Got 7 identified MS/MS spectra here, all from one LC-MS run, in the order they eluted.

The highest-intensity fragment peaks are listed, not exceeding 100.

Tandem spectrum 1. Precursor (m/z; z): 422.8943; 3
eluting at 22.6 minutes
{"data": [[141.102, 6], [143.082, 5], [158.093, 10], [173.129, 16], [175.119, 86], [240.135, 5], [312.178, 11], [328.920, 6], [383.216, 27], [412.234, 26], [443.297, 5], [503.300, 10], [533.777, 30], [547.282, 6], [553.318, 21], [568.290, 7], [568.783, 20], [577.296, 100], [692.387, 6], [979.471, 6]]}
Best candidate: LSNENRGIAHR (prob. 99%)
Identified fragments:
mz,ion
175.12,y1+ +R
312.18,y2+ +H
383.22,y3+ +A
553.32,y5+ +GI
412.23,y7++ +NR
533.78,y9++ +NE
577.30,y10++ +S
158.09,y1-NH3+
692.39,y6-NH3+
568.29,y10-H2O++
568.78,y10-NH3++
173.13,a2+

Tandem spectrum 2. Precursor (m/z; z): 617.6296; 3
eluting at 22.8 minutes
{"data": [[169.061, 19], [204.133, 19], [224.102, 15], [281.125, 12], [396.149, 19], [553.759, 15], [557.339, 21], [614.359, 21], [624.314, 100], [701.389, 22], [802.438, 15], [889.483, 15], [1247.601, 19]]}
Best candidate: EGTGSATPSSSSTSGPAGKGK (prob. 90%)
Identified fragments:
mz,ion
204.13,y2+ +GK
557.34,y6+
614.36,y7+ +G
701.39,y8+ +S
802.44,y9+ +T
624.31,y14++
169.06,b2-H2O+

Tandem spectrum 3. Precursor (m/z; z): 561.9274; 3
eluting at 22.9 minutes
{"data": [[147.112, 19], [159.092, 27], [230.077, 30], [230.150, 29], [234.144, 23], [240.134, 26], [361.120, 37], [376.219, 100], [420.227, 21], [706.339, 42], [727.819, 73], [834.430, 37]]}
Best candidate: TKNDMMEKNTDTGAK (prob. 90%)
Identified fragments:
mz,ion
147.11,y1+ +K
376.22,y4+ +TGA
706.34,y7+ +NTD
834.43,y8+ +K
727.82,y13++
230.15,b2+ +TK
230.08,ND internal
361.12,NDM internal

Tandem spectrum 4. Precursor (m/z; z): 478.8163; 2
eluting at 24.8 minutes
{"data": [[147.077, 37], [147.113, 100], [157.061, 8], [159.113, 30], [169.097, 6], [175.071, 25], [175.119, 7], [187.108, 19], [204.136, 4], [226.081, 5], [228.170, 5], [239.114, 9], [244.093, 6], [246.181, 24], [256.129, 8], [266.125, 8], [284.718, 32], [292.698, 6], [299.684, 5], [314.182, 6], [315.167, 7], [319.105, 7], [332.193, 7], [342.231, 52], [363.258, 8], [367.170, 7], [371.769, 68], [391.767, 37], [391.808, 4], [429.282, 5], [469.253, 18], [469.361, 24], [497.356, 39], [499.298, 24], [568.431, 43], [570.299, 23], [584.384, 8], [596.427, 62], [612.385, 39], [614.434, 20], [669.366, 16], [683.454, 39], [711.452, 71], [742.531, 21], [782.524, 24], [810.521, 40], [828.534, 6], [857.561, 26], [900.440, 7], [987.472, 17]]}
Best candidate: VDKRIVVK (prob. 99%)
Identified fragments:
mz,ion
147.11,y1+ +K
246.18,y2+ +V
614.43,y5+ +RIV
742.53,y6+ +K
371.77,y6++
857.56,y7+ +D
429.28,y7++
499.30,b4+
612.39,b5+ +I
711.45,b6+ +V
810.52,b7+ +V
228.17,y2-H2O+
363.26,y6-NH3++
187.11,a2+
584.38,a5+
683.45,a6+
782.52,a7+
497.36,KRIV internal

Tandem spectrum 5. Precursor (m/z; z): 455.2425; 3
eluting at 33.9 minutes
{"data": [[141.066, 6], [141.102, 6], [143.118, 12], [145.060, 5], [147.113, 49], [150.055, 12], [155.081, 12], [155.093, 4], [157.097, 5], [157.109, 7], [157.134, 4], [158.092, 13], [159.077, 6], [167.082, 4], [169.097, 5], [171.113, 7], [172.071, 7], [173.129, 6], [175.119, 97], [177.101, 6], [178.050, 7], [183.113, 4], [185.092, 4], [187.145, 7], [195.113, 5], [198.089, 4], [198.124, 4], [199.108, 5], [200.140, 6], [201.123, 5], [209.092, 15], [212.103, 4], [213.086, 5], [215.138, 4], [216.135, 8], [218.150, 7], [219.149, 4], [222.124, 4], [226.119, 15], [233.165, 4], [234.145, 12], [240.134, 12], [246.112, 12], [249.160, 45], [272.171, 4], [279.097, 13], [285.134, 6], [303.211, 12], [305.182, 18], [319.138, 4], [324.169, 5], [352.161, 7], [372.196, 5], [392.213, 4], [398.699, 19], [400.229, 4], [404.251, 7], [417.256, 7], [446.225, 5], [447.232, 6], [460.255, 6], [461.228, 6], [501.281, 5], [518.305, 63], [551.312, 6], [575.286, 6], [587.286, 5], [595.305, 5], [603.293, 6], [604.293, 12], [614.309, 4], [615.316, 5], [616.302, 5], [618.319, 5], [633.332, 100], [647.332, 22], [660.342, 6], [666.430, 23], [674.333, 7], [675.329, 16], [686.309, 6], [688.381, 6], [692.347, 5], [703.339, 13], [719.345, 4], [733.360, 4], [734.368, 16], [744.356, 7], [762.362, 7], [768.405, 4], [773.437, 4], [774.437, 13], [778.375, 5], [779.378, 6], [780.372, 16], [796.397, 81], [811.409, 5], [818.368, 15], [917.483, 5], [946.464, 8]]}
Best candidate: NGFKTQHFVSAK (prob. 90%)
Identified fragments:
mz,ion
147.11,y1+ +K
218.15,y2+ +A
305.18,y3+ +S
404.25,y4+ +V
551.31,y5+ +F
688.38,y6+ +H
917.48,y8+ +TQ
172.07,b2+ +NG
319.14,b3+ +F
447.23,b4+ +K
200.14,y2-H2O+
201.12,y2-NH3+

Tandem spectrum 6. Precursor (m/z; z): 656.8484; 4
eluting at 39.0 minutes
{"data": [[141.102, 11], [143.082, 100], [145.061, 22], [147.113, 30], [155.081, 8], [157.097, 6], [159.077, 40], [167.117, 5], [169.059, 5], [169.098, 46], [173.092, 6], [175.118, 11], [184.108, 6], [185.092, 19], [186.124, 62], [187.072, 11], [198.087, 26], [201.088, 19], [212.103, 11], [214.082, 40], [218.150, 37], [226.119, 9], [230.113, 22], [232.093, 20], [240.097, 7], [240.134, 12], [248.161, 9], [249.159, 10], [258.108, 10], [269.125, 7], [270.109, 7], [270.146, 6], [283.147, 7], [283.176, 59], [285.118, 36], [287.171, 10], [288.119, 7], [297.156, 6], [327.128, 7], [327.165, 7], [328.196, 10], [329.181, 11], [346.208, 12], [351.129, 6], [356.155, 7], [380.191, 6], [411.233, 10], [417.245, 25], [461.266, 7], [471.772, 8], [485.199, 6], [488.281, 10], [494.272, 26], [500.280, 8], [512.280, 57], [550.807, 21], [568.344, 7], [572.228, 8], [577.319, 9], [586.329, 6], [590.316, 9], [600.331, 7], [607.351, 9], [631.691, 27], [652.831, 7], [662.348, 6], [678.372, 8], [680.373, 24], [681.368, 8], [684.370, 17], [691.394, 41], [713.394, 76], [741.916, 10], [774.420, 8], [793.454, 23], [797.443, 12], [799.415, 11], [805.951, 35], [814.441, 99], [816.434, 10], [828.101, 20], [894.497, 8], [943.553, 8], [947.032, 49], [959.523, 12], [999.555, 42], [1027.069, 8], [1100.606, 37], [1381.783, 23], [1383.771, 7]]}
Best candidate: AASGSAEGTPGKGATPALTGKTGPAAAQAK (prob. 99%)
Identified fragments:
mz,ion
147.11,y1+ +K
218.15,y2+ +A
346.21,y3+ +Q
417.25,y4+ +A
488.28,y5+ +A
713.39,y8+ +GPA
814.44,y9+ +T
471.77,y10++ +K
999.56,y11+ +G
500.28,y11++
1100.61,y12+ +T
550.81,y12++
607.35,y13++ +L
1381.78,y15+ +PA
691.39,y15++
461.27,y15+++
741.92,y16++ +T
805.95,y18++ +GA
947.03,y21++ +PGK
631.69,y21+++
828.10,y28+++
143.08,b2+ +AA
230.11,b3+ +S
328.20,y3-H2O+
329.18,y3-NH3+
212.10,b3-H2O+
269.13,b4-H2O+
356.16,b5-H2O+
141.10,PA-CO internal
145.06,SG internal
155.08,PG internal
159.08,AS internal
169.06,EG-H2O internal
169.10,PA internal
173.09,AT internal
186.12,GK internal
187.07,EG internal
201.09,AE internal
214.08,SGS-H2O internal
226.12,GPA internal
232.09,SGS internal
240.10,AEG-H2O internal
240.13,PAA internal
258.11,AEG internal
270.11,SAE-H2O internal
270.15,ATP internal
283.18,PGK internal
287.17,TGK internal
288.12,SAE internal
297.16,GPAA internal
327.17,GATP internal
411.23,PGKGA internal
512.28,PGKGAT internal
568.34,PALTGK internal

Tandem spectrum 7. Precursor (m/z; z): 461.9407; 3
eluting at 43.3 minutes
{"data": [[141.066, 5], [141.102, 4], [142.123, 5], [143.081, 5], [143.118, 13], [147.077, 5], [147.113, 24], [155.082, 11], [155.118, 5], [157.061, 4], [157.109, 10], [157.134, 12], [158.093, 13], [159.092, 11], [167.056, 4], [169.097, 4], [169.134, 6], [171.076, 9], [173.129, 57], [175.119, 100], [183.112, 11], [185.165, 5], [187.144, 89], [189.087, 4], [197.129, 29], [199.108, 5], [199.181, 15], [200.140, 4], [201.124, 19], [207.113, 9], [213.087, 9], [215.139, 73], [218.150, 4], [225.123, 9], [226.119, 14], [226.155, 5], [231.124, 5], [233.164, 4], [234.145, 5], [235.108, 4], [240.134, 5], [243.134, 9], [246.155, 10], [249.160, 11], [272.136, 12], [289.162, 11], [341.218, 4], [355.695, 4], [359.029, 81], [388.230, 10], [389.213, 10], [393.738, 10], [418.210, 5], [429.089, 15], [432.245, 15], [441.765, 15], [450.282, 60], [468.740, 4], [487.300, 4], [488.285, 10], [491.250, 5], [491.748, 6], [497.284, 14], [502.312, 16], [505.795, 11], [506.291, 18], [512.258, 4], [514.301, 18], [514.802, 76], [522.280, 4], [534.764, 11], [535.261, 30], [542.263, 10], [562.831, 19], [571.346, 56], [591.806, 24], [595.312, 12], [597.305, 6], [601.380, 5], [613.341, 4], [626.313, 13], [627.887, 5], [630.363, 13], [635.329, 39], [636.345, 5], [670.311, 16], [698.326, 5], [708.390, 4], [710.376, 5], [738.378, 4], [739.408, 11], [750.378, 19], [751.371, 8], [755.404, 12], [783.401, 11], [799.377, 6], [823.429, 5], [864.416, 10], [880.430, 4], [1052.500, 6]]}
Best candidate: ELIELRNKVNR (prob. 99%)
Identified fragments:
mz,ion
175.12,y1+ +R
289.16,y2+ +N
388.23,y3+ +V
630.36,y5+ +NK
393.74,y6++ +R
450.28,y7++ +L
514.80,y8++ +E
571.35,y9++ +I
627.89,y10++ +L
243.13,b2+ +EL
157.11,y1-H2O+
158.09,y1-NH3+
272.14,y2-NH3+
613.34,y5-NH3+
441.77,y7-NH3++
505.80,y8-H2O++
506.29,y8-NH3++
562.83,y9-NH3++
225.12,b2-H2O+
215.14,a2+

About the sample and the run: Taxon: Equus caballus. The study examines systemic proteome changes in early equine pregnancy by comparing blood plasma from pregnant and non-pregnant Thoroughbred mares at day 14 after ovulation. Plasma results were aligned with proteomes of uterine fluid (histotroph) and conceptus yolk sac fluid from 14-day pregnant mares. The digesting enzyme was trypsin. These are HCD spectra.